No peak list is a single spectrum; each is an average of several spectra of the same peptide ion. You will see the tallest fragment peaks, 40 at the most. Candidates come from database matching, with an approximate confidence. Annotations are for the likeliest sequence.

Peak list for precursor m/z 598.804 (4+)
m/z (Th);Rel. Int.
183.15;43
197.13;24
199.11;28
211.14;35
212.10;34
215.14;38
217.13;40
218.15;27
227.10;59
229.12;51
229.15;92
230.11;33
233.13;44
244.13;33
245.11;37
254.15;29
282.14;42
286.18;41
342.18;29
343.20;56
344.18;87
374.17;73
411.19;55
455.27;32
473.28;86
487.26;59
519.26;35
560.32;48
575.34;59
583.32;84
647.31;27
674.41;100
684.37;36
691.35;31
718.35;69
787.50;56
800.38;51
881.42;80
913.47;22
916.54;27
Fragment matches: y5+ 560.32; y6+ +M 691.35
Candidates:
* DHGSLVSLSNFSTVGSLMGNLTR | weak, 60%

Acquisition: Sample species: Escherichia coli. Which fragmentation method? HCD.